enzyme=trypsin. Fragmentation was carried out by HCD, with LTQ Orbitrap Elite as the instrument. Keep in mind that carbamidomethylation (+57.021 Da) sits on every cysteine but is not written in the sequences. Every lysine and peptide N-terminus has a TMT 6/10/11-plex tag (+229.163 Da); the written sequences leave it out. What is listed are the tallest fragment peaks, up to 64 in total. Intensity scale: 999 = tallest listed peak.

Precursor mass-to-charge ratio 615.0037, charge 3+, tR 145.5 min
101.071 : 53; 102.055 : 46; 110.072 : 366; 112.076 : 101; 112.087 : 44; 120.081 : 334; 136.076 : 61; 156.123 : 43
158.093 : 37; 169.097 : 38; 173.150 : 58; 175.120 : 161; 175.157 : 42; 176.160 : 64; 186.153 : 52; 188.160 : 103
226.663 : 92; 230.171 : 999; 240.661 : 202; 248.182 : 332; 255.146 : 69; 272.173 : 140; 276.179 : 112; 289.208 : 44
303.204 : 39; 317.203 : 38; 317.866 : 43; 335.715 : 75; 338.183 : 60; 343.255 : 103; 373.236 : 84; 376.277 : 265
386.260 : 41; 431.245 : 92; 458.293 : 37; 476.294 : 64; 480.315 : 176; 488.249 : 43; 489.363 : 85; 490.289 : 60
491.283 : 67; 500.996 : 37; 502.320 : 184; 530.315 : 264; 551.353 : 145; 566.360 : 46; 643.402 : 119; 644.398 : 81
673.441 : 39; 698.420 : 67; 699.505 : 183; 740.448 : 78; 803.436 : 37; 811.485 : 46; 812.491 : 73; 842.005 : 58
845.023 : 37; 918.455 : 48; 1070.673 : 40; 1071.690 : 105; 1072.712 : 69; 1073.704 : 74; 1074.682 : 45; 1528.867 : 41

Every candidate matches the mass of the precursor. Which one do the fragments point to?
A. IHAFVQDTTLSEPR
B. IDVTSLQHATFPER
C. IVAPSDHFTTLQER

Candidate A.

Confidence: 99%
Fragment ions:
230.171,tag ion
110.072,H immonium
120.081,F immonium
240.661,b2++
480.315,b2+
175.120,y1+
551.353,b3+
272.173,y2+
276.179,b3++
343.255,b1+
255.146,y2-NH3+
698.420,b4+
101.071,Q immonium
918.455,y8+
102.055,E immonium
112.087,R-NH3 immonium
488.249,y4+
158.093,y1-NH3+
803.436,y7+